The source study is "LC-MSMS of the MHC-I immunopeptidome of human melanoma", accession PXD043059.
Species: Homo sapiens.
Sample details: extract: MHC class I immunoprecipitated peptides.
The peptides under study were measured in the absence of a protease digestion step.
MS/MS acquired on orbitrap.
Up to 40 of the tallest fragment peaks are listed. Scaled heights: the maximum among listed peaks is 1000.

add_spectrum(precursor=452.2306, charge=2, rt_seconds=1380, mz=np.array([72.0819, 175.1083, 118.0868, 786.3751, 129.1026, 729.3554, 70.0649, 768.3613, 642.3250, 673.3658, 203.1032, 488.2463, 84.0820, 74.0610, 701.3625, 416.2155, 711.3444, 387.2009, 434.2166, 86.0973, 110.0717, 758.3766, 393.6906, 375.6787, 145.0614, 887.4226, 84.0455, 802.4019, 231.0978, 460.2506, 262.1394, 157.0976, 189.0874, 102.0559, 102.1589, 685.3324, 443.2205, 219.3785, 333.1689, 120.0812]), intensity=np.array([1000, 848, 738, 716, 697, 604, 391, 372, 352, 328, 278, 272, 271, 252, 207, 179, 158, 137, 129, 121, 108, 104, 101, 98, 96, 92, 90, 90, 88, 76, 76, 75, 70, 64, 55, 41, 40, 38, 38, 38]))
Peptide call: TERTPGSGV
Match probability: 99%
PTMs: none | Chemical formula: C36H62N12O15 | Backbone bonds with an ion: 7 of 8 | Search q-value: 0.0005 | Organism: Homo sapiens | Neutral mass: 902.447 Da
Peak annotations: {"y1": 118.0868, "y2": 175.1083, "y3": 262.1394, "y5": 416.2155, "y7": 673.3658, "y8": 802.4019, "b2": 231.0978, "b3": 387.2009, "b4": 488.2463, "b6": 642.3250, "b7": 729.3554, "b8": 786.3751, "b8++": 393.6906, "y2-H2O": 157.0976, "b7-H2O": 711.3444, "b8-H2O": 768.3613, "a1": 74.0610, "a2": 203.1032, "a4": 460.2506, "a7": 701.3625, "a8": 758.3766, "p-H2O++": 443.2205, "internal GS": 145.0614, "Imm-P": 70.0649, "Imm-V": 72.0819, "Imm-E-H2O": 84.0455, "Imm-E": 102.0559}